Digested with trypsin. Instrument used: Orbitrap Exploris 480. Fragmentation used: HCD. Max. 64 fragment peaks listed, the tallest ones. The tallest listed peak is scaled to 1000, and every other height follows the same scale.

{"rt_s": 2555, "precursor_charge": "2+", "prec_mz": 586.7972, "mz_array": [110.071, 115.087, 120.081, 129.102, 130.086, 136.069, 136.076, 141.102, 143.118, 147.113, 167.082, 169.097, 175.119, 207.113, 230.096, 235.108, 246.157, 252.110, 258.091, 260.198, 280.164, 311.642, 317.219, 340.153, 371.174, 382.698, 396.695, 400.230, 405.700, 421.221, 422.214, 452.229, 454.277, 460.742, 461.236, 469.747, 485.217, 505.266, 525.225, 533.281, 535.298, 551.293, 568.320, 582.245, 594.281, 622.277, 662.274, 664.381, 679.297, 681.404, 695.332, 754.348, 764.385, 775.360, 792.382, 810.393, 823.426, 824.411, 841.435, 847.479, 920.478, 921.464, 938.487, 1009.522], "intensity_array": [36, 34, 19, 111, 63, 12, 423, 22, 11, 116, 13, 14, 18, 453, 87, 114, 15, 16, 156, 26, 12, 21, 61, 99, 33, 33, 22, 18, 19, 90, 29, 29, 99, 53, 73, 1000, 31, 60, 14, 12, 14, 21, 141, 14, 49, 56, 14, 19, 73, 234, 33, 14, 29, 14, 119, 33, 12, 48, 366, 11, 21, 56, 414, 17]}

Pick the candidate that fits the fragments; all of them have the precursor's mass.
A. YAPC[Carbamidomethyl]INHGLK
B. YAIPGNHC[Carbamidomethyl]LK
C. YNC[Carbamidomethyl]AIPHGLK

Final answer: A, YAPC[Carbamidomethyl]INHGLK.

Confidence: 99%
Matched peaks: 110.071: immonium H; 129.102: y1-H2O; 130.086: y1-NH3; 136.076: immonium Y; 141.102: int. AP-CO; 147.113: y1; 169.097: int. AP; 207.113: a2; 230.096: int. PC[Carbamidomethyl]-CO; 235.108: b2; 252.110: int. NH; 258.091: int. PC[Carbamidomethyl]; 260.198: y2; 317.219: y3; 371.174: int. PC[Carbamidomethyl]I; 421.221: y7²⁺; 422.214: int. INHG; 454.277: y4; 461.236: y8-NH3²⁺; 469.747: y8²⁺; 485.217: int. PC[Carbamidomethyl]IN; 505.266: y9²⁺; 525.225: int. C[Carbamidomethyl]INH; 551.293: y5-NH3; 568.320: y5; 622.277: int. PC[Carbamidomethyl]INH; 664.381: y6-NH3; 679.297: int. PC[Carbamidomethyl]INHG; 681.404: y6; 824.411: y7-NH3; 841.435: y7; 921.464: y8-NH3; 938.487: y8; 1009.522: y9